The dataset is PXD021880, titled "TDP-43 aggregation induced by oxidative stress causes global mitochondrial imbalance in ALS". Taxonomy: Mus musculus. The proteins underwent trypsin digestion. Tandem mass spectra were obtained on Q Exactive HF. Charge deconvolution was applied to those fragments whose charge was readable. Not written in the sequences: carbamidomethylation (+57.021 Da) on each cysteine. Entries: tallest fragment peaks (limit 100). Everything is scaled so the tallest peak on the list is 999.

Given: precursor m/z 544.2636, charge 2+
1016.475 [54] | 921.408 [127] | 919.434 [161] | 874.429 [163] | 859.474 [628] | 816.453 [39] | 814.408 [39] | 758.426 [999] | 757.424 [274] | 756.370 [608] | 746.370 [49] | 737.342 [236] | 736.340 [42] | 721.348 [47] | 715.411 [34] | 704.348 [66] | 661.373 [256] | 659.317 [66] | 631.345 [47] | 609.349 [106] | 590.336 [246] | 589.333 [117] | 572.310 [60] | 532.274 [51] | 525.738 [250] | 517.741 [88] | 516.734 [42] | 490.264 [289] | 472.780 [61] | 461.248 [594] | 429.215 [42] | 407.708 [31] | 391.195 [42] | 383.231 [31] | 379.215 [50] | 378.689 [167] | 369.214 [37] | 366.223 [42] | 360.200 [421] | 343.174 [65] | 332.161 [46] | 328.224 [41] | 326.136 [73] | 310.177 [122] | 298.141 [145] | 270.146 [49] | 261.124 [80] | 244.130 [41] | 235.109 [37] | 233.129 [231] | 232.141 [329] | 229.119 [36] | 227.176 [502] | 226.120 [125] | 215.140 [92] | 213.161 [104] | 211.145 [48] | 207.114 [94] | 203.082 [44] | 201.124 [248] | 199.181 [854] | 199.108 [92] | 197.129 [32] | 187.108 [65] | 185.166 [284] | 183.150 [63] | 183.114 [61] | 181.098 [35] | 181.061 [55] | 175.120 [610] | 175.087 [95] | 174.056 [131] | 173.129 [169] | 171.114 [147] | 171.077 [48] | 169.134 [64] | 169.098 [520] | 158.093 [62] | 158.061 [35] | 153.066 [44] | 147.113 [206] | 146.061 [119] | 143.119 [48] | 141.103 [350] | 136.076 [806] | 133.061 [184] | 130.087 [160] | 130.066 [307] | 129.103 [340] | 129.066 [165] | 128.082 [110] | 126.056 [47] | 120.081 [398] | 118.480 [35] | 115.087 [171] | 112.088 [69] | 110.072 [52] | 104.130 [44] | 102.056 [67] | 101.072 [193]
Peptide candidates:
* APYPYFSSR (98%)
Modifications: none; Elemental formula: C52H70N12O14; Calculated monoisotopic mass: 1086.5134 Da; Mass error: -0.7 ppm; Share of listed intensity explained: 24%; From protein: Protein angel homolog 2 (Angel2, Q8K1C0); Neutral mass: 1086.513 Da; Residues whose order the peaks leave open: A1-P2, Y5-S8
Marked peaks: imm R-NH3 112.088, imm F 120.081, imm Y 136.076, a2+ 141.103, y1-NH3+ 158.093, b2+ 169.098, y1+ 175.120, b3+ 332.161, y6++ 378.689, b4+ 429.215, y5+ 659.317, y6+ 756.370, y7+ 919.434